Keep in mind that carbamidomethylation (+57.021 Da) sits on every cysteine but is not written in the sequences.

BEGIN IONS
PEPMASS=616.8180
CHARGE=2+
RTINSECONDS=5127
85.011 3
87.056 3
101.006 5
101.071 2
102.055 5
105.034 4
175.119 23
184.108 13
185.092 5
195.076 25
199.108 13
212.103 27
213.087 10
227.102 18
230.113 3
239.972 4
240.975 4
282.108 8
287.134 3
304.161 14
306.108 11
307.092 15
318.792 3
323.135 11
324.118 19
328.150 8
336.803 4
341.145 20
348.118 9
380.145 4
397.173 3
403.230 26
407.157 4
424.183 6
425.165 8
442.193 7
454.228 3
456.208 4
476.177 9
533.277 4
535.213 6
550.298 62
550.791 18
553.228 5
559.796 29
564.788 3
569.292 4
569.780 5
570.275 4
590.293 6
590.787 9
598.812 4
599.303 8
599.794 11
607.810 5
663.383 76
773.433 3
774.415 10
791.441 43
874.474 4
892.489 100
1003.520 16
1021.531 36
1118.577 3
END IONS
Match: NPETQLFVER (confident)
Mods: none; Formula: C54H85N15O18; Precursor mass error: +1.4 ppm; Matched intensity: 80%; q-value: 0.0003; Measured neutral mass: 1231.621 Da; Stretches of unproven order: none
Peak labels: 175.119: y1; 304.161: y2; 403.230: y3; 550.298: y4; 663.383: y5; 791.441: y6; 892.489: y7; 1021.531: y8; 1118.577: y9; 559.796: y9^2+; 212.103: b2; 341.145: b3; 442.193: b4; 287.134: y2-17; 533.277: y4-17; 773.433: y6-18; 774.415: y6-17; 874.474: y7-18; 1003.520: y8-18; 550.791: y9-18^2+; 195.076: b2-17; 323.135: b3-18; 324.118: b3-17; 424.183: b4-18; 425.165: b4-17; 553.228: b5-17; 87.056: a1; 184.108: a2; 607.810: p-18^2+; 199.108: internal-PE-28; 227.102: internal-PE; 230.113: internal-TQ; 328.150: internal-PET; 456.208: internal-PETQ; 569.292: internal-PETQL; 101.071: immonium Q; 102.055: immonium E

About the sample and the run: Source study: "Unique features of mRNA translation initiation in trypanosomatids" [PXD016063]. The study's record names Leishmania tarentolae and Trypanosoma cruzi strain CL Brener. The study determines the cryo-EM structure of the 43S pre-initiation complex from Trypanosoma cruzi and compares features with mammals. Mass spectrometry identified the protein composition of purified initiation complexes, including a kinetoplastid-specific DDX60-like helicase. Peptides were produced with trypsin as the protease. The experiment used Q Exactive as its mass spectrometer.